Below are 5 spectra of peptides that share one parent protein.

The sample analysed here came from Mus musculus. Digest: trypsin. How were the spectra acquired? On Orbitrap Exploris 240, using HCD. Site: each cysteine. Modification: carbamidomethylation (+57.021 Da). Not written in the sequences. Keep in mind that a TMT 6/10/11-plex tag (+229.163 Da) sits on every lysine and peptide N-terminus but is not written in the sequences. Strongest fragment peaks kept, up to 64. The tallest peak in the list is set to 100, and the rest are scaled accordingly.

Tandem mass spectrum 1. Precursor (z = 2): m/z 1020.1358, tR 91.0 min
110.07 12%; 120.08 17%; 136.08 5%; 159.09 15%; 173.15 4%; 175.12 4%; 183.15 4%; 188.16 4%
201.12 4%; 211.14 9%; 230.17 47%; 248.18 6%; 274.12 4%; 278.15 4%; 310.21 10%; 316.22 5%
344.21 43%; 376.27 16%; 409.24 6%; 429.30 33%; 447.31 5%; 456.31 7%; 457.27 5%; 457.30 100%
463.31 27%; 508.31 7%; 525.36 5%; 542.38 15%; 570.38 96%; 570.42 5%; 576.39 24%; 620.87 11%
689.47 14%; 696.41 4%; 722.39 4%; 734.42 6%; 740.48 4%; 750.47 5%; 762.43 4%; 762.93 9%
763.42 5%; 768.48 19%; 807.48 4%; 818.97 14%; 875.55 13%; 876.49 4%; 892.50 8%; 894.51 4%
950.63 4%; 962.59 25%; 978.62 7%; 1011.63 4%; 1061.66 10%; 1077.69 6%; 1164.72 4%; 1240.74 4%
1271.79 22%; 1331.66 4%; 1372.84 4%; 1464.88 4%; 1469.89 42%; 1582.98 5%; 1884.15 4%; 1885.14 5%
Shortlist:
  NLLPTPIVSWLISK (secure)
Peaks accounted for: {"Imm-W": 159.09, "int LP-28": 183.15, "int IS": 201.12, "int LP": 211.14, "intact tag": 230.17, "int SW": 274.12, "int PIV": 310.21, "a1": 316.22, "b1": 344.21, "y1": 376.27, "int LPTP": 409.24, "a2": 429.30, "b2": 457.30, "y2": 463.31, "int PTPIV": 508.31, "a3": 542.38, "b3": 570.38, "y3": 576.39, "y4": 689.47, "int PIVSWL": 696.41, "a5": 740.48, "b5-18": 750.47, "b5": 768.48, "y5": 875.55, "y6": 962.59, "b7": 978.62, "parent-17^2": 1011.63, "y7": 1061.66, "b8": 1077.69, "b9": 1164.72, "y9": 1271.79, "y10": 1372.84, "y11": 1469.89, "y12": 1582.98}

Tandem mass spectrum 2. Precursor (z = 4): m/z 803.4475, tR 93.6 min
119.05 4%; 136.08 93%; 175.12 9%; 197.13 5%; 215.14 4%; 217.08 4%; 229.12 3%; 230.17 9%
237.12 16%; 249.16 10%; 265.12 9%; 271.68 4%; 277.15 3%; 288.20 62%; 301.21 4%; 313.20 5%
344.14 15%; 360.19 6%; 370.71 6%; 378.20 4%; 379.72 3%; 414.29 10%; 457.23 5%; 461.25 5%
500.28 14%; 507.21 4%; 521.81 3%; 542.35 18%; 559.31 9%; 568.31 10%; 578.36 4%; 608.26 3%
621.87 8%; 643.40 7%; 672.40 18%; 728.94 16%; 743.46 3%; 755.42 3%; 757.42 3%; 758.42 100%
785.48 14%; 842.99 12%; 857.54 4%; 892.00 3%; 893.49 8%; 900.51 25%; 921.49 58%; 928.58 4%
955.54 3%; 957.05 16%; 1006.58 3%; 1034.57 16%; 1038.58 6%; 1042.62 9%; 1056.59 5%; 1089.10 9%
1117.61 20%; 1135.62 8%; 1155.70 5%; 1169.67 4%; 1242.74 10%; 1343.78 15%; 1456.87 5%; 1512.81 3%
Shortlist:
  ALQTDYITYIDDLLTSINAKPDLR (secure)
Peaks accounted for: {"Imm-Y": 136.08, "y1": 175.12, "int IT-18": 197.13, "int IT": 215.14, "int TD": 217.08, "int ID": 229.12, "intact tag": 230.17, "int TY-28": 237.12, "int YI-28": 249.16, "int TY": 265.12, "int YI": 277.15, "y2": 288.20, "b1": 301.21, "int IDD": 344.14, "int YIT-18": 360.19, "int YIT": 378.20, "b2": 414.29, "int IDDL": 457.23, "y4": 500.28, "int YIDD": 507.21, "y7^2": 521.81, "b3": 542.35, "y8^2": 578.36, "y9^2": 621.87, "b4": 643.40, "y10^2": 672.40, "y11^2": 728.94, "b5": 758.42, "y12^2": 785.48, "y13^2": 842.99, "y5": 857.54, "y14-17^2": 892.00, "a6": 893.49, "y14^2": 900.51, "b6": 921.49, "y6": 928.58, "y15^2": 957.05, "a7": 1006.58, "b7": 1034.57, "y16^2": 1038.58, "y7": 1042.62, "y17^2": 1089.10, "b8-18": 1117.61, "b8": 1135.62, "y8": 1155.70, "y9": 1242.74, "y10": 1343.78, "y11": 1456.87}

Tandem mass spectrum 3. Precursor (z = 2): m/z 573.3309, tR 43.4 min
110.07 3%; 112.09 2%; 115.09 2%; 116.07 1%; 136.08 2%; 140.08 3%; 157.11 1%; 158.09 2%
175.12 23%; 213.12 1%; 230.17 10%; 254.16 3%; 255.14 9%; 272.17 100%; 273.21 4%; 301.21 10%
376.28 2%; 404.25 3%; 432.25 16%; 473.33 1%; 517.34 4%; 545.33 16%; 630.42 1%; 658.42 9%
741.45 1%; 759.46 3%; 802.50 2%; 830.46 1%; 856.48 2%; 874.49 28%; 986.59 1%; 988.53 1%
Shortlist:
  AMLLTDPR (secure)
Peaks accounted for: {"Imm-R-17": 112.09, "y1-18": 157.11, "y1-17": 158.09, "y1": 175.12, "intact tag": 230.17, "y2-18": 254.16, "y2-17": 255.14, "y2": 272.17, "a1": 273.21, "b1": 301.21, "a2": 404.25, "b2": 432.25, "a3": 517.34, "b3": 545.33, "a4": 630.42, "b4": 658.42, "b5-18": 741.45, "b5": 759.46, "b6-18": 856.48, "b6": 874.49}

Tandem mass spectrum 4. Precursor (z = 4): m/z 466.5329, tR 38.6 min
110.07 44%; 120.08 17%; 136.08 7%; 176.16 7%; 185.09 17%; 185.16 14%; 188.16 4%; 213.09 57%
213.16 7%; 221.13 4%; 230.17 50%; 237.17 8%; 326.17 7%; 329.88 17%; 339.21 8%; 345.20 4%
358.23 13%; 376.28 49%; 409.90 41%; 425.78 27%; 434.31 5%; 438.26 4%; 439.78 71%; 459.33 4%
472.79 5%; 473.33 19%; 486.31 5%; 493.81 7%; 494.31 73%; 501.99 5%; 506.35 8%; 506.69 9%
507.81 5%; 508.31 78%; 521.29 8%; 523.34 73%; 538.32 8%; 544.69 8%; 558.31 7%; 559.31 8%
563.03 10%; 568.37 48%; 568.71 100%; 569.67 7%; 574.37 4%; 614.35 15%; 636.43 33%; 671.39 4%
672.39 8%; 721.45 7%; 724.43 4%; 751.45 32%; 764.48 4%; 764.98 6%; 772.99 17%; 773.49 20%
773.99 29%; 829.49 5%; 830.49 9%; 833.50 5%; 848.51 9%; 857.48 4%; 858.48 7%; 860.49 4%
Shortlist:
  QYKHPDIFK (secure)
Peaks accounted for: {"Imm-H": 110.07, "Imm-F": 120.08, "Imm-Y": 136.08, "int PD-28": 185.09, "int PD": 213.09, "intact tag": 230.17, "int PDI": 326.17, "b4^3": 339.21, "b1": 358.23, "y1": 376.28, "b6^3": 409.90, "b3^2": 439.78, "b4^2": 508.31, "b2": 521.29, "y2": 523.34, "b6^2": 614.35, "y3": 636.43, "y4": 751.45, "y5": 848.51}

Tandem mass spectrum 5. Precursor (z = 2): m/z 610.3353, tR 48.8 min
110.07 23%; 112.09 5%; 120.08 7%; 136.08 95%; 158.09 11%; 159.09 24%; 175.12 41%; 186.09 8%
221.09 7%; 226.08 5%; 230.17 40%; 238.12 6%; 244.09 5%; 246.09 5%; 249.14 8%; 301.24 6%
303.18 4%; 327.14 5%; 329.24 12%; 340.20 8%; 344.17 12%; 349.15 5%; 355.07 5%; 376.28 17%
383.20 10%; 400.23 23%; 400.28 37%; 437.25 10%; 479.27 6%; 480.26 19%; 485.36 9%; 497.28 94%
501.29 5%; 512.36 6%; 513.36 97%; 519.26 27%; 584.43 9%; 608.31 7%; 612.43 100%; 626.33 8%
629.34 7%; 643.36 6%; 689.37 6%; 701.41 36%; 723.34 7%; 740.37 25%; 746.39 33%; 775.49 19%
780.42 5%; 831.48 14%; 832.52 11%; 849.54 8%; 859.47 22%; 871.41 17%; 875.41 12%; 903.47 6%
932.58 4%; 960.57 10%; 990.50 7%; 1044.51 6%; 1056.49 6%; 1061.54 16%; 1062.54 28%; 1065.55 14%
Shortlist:
  SSDLGGLWR (secure)
Peaks accounted for: {"Imm-R-17": 112.09, "y1-17": 158.09, "Imm-W": 159.09, "y1": 175.12, "intact tag": 230.17, "y2-17": 344.17, "b3": 519.26, "b5": 689.37, "y6": 701.41, "b6": 746.39, "a7": 831.48, "b7": 859.47, "y8": 903.47}
Probably mixed in: VALVYGQMNEPPGAR, charge 3, m/z 611.00; its peaks: y3 303.18, y4 400.23, b2 400.28, y5 497.28, b3 513.36, b4 612.43, y6 626.33, y7 740.37, b5 775.49, y8 871.41, b7 960.57, y10 1056.49

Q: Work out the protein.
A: Flavin-containing monooxygenase 1 (Fmo1, P50285).

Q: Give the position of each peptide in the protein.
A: SSDLGGLWR (34-42), QYKHPDIFK (175-183), NLLPTPIVSWLISK (245-258), ALQTDYITYIDDLLTSINAKPDLR (427-450), AMLLTDPR (451-458).

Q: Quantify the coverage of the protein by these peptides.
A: They account for 64 of the protein's 532 residues (12%).